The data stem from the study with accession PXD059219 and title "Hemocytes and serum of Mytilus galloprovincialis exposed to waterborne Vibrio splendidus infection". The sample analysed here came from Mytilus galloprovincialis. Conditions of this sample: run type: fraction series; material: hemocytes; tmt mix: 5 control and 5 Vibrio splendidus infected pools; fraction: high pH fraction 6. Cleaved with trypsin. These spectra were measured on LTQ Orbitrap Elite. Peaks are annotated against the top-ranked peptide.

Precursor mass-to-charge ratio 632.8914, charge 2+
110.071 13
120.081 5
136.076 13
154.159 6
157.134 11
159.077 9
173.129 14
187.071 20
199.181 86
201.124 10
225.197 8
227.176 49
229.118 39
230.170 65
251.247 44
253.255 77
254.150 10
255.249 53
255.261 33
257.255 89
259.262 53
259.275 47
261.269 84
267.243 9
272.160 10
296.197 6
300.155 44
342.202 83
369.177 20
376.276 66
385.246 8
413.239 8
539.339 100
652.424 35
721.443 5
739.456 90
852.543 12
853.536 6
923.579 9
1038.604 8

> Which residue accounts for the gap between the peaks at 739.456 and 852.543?
The two peaks differ by 113.087; this matches leucine or isoleucine (L/I), residue mass 113.084.

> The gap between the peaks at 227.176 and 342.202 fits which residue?
The distance between the peaks is 115.026, which fits the residue mass of aspartate (D), 115.027.

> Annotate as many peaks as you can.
{"376.276": "y1", "539.339": "y2", "652.424": "y3", "739.456": "y4", "852.543": "y5", "923.579": "y6", "1038.604": "y7", "227.176": "b2", "342.202": "b3", "413.239": "b4", "721.443": "y4-H2O", "199.181": "a2", "385.246": "a4", "159.077": "int(DA-CO)", "173.129": "int(LS-CO)", "187.071": "int(DA)", "201.124": "int(LS)", "229.118": "int(LD)", "254.150": "int(ALS-H2O)", "272.160": "int(ALS)", "300.155": "int(LDA)", "136.076": "Imm-Y", "230.170": "tag ion"}

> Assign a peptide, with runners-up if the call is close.
LLDALSLYK[TMT6plex]
Reliability: 99%

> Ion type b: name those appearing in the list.
b2, b3 and b4.

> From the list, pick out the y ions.
y1, y2, y3, y4, y5, y6 and y7.

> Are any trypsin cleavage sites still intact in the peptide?
There are none.

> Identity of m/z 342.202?
m/z 342.202, ion b3, the first 3 residues (LLD), charge 1+.